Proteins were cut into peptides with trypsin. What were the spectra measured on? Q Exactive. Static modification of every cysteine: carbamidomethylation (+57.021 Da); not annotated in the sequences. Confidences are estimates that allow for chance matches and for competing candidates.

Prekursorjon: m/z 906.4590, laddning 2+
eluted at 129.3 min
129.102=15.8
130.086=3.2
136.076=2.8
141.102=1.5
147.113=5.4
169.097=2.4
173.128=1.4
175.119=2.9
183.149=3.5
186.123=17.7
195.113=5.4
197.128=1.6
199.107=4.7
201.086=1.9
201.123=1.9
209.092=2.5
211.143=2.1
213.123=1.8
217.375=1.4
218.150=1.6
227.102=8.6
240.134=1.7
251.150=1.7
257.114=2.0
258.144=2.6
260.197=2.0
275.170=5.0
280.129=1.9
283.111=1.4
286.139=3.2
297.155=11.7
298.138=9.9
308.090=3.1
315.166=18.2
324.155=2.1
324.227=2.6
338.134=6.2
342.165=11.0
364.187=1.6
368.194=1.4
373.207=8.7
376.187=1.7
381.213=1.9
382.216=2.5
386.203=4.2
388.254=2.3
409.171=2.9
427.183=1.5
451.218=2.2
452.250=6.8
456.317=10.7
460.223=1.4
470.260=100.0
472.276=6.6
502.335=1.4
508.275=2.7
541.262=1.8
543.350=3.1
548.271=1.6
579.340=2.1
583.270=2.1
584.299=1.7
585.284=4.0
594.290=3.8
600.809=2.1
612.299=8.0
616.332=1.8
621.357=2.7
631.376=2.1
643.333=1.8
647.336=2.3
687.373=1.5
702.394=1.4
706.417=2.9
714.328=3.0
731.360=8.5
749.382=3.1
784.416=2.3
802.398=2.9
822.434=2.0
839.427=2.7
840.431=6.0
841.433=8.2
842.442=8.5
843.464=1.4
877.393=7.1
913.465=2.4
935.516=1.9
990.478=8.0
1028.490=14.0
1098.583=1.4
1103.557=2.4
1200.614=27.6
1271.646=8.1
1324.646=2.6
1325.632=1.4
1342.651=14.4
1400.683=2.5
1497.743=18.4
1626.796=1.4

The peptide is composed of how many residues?
16 residues.

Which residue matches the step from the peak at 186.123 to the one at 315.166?
The residue matching the gap of 129.043 is glutamate (E), residue mass 129.043.

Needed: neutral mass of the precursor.
A neutral mass of 1810.903 Da follows from (m/z − 1.00728) × 2.

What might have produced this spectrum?
GKEPEAPILYEDPPEK
Assignment confidence: high, 99%

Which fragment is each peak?
129.102 y1-H2O | 130.086 y1-NH3 | 136.076 imm. Y | 147.113 y1 | 169.097 b2-NH3 | 183.149 internal PI-CO | 186.123 b2 | 195.113 internal PP | 199.107 internal EP-CO | 201.086 internal EA | 209.092 internal EP-H2O | 211.143 internal PI | 227.102 internal EP | 258.144 y2-H2O | 297.155 b3-H2O | 298.138 b3-NH3 | 315.166 b3 | 324.155 internal PPE | 324.227 internal PIL | 373.207 y3 | 427.183 internal EPEA | 452.250 y4-H2O | 470.260 y4 | 508.275 internal PEAPI | 541.262 b5 | 584.299 a6 | 585.284 y5 | 594.290 b6-H2O | 600.809 y10++ | 612.299 b6 | 616.332 internal PILYE | 621.357 internal PEAPIL | 714.328 y6 | 731.360 internal PILYED | 749.382 y13++ | 822.434 b8 | 877.393 y7 | 935.516 b9 | 990.478 y8 | 1098.583 b10 | 1103.557 y9 | 1200.614 y10 | 1271.646 y11 | 1324.646 b12-H2O | 1325.632 b12-NH3 | 1342.651 b12 | 1400.683 y12 | 1497.743 y13 | 1626.796 y14

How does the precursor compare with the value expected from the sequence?
By calculation the m/z is 906.4567, which means an error of +2.5 ppm.

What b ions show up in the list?
b2, b3, b5, b6, b8, b9, b10 and b12.

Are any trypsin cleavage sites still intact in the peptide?
1, namely after K2.

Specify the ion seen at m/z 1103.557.
Ion: y9. m/z: 1103.557. Corresponds to the last 9 residues (ILYEDPPEK), charge 1+.